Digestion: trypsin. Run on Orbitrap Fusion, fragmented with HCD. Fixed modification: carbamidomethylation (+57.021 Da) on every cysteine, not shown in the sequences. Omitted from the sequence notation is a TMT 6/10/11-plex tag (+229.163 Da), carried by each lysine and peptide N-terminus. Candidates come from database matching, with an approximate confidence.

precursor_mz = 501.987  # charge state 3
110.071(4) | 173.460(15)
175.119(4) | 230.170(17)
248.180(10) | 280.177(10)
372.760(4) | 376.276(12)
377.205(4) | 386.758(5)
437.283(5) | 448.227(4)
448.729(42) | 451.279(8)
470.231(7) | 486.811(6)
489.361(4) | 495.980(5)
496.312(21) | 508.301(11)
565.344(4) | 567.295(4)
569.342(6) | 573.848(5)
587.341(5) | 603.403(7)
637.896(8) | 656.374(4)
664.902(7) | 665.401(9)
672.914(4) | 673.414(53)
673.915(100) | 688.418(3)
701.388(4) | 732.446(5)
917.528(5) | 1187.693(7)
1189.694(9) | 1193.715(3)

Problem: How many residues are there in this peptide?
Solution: Residues: 7.

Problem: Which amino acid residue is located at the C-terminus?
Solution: Lysine, i.e. K.

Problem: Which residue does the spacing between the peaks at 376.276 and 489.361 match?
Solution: The spacing of 113.085 matches leucine or isoleucine (L/I), whose residue mass is 113.084.

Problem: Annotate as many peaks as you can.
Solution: tag ion = 230.170; y1 = 376.276; b3^2 = 386.758; b4^2 = 451.279; y2 = 489.361; prec-H2O^3 = 495.980; prec-NH3^3 = 496.312; b5^2 = 508.301; y3 = 603.403; y4 = 732.446; y6 = 917.528

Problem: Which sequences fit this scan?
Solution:
- KGQENLK (confidence 0.99)

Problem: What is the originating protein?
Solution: Striatin-3 (STRN3, Q13033), residues 105 to 111; the same sequence is also encoded elsewhere (other genes: 2).

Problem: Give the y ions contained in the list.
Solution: y1, y2, y3, y4 and y6.